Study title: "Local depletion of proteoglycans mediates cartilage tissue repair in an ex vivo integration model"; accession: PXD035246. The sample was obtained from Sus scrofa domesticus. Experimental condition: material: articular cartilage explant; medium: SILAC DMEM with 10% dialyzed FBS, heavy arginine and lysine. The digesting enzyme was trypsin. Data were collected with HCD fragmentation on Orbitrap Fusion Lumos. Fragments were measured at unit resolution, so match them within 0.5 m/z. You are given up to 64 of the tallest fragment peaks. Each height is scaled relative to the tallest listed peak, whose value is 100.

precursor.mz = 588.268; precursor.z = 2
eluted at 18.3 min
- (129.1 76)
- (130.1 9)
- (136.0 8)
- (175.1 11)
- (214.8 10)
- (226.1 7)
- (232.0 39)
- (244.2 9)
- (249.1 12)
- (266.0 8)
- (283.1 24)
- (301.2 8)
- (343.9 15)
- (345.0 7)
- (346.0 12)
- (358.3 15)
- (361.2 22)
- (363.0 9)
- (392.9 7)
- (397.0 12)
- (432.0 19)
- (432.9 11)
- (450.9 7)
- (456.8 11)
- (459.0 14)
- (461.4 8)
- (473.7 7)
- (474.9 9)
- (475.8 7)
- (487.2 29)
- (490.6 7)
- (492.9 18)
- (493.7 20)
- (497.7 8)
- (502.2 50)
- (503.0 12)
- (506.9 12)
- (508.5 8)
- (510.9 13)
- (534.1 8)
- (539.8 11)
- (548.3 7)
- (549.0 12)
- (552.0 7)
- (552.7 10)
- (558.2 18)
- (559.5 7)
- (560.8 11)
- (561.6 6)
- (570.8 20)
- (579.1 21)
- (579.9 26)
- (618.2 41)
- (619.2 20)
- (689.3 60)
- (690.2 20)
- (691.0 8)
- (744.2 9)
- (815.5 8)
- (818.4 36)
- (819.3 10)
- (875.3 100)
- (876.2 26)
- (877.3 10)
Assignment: GDKGEAGEAGER [very strong]
Mods: none
Elemental formula: C45H74N16O21
Monoisotopic mass: 1174.5214 Da
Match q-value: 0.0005
Neutral mass: 1174.521 Da
Marked peaks: y1+ (175.1); b3-H2O+ (283.1); b3+ (301.2); b4+ (358.3); y3+ (361.2); b5+ (487.2); y10++ (502.2); b6+ (558.2); p-H2O++ (579.1); y6+ (618.2); y6+ isotope (619.2); y7+ (689.3); y7+ isotope (690.2); b8+ (744.2); y8+ (818.4); y8+ isotope (819.3); y9+ (875.3); y9+ isotope (876.2)